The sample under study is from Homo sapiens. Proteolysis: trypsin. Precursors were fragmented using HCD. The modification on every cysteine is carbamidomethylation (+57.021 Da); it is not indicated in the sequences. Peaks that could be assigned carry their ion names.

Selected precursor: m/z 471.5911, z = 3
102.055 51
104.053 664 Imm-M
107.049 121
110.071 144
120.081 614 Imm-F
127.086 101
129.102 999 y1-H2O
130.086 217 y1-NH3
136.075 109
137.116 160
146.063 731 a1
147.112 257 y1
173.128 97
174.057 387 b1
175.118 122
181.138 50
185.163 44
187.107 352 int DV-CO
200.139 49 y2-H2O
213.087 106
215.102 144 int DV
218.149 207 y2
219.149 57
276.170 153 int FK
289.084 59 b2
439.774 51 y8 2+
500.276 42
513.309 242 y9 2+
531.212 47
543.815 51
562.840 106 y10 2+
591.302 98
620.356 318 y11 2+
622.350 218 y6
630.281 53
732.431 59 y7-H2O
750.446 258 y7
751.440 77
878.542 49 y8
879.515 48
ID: [+42.0106]-MDVFKKGFSIAK (0.99)
PTMs: acetylation on the N-terminus
Theoretical neutral mass: 1411.7534 Da
Error: -1.3 ppm
Cleavages seen: 8 of 11
Protein match: Gamma-synuclein (SNCG, O76070)
Protein positions: 1-12
Organism: Homo sapiens
Neutral mass: 1411.751 Da